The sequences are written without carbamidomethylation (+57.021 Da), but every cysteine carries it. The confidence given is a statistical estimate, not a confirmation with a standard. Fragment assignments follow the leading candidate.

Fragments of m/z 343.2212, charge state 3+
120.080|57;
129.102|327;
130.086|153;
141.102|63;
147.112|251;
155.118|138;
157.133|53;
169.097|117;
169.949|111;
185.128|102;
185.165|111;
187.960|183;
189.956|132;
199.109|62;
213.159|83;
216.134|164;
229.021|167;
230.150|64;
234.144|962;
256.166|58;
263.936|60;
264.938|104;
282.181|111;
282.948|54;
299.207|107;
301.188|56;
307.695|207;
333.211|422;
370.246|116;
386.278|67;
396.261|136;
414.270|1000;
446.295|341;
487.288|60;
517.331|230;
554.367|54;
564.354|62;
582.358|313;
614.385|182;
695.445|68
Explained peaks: 129.102 -> y1-H2O | 130.086 -> y1-NH3 | 141.102 -> int AP-CO | 147.112 -> y1 | 157.133 -> int IA-CO | 169.097 -> int AP | 185.128 -> int IA | 185.165 -> int LV-CO | 213.159 -> int LV | 216.134 -> y2-H2O | 230.150 -> b2 | 234.144 -> y2 | 256.166 -> b5++ | 282.181 -> int IAP | 307.695 -> y6++ | 333.211 -> y3 | 396.261 -> b4-H2O | 414.270 -> b4 | 446.295 -> y4 | 517.331 -> y5 | 554.367 -> a6 | 564.354 -> b6-H2O | 582.358 -> b6 | 614.385 -> y6 | 695.445 -> b7
Ranking:
#1 KTIAPALVSK: high, 99%
Modifications: none
Molecular formula: C47H86N12O13
Error: -1.9 ppm
Share of listed intensity explained: 79%
Backbone bonds with an ion: 7 of 9
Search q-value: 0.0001
From protein: Alpha-enolase (ENO1, P06733)
Residues: 71-80
Organism: Homo sapiens
Measured neutral mass: 1026.642 Da
Residues the ladder does not order: K1-T2, I3-A4

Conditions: Species of origin: Homo sapiens. Sample conditions: material: frontal cortex; clinical group: Alzheimer's disease. Protein cleavage by Lys-N. Recorded with HCD fragmentation (instrument: Orbitrap Eclipse).